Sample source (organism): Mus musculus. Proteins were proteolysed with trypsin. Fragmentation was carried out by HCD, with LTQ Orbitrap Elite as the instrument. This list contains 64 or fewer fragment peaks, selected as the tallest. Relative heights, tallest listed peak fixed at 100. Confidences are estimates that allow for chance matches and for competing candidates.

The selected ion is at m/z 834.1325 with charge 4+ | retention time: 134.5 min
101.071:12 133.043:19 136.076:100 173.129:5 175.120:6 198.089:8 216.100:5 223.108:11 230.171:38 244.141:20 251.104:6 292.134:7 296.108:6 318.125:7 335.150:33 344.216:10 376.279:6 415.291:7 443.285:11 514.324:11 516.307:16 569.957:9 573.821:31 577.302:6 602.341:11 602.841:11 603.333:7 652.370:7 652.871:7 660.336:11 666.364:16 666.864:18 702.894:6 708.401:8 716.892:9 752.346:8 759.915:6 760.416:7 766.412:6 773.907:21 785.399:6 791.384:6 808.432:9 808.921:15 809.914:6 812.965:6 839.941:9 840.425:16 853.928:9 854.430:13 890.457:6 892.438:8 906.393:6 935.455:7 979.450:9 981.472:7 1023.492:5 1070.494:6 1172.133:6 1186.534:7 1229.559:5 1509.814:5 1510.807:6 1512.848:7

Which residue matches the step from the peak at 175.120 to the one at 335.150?
For a gap of 160.030, the match is cysteine (C) with carbamidomethylation, with residue mass 160.031.

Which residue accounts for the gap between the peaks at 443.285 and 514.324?
Taking the difference yields 71.039, in agreement with alanine (A), residue mass 71.037.

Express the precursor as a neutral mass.
M = (m/z − 1.00728) × 4 = 3332.501 Da.

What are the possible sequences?
[TMT6plex]-NVAC[Carbamidomethyl]K[TMT6plex]N[Deamidated]GQTNC[Carbamidomethyl]YQSYSTM[Oxidation]SITDC[Carbamidomethyl]R
P(correct): 98%

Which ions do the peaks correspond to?
101.07  immonium Q
133.04  immonium C(cam)
136.08  immonium Y
175.12  y1
198.09  internal TN-H2O
216.10  internal TN
223.11  internal SY-CO
230.17  intact tag
251.10  internal SY
292.13  internal YQ
318.13  y2-NH3
335.15  y2
344.22  b1
415.29  a2
443.29  b2
514.32  b3
516.31  b5(2+)
573.82  b6(2+)
602.34  b7(2+)
602.84  b7(2+) isotope
666.36  b8(2+)
666.86  b8(2+) isotope
716.89  b9(2+)
773.91  b10(2+)
853.93  b11(2+)
854.43  b11(2+) isotope
935.46  b12(2+)

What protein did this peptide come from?
Ribonuclease pancreatic (RNASE1, P61823, Bos taurus), residues 88 to 111.

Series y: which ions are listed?
y1 and y2.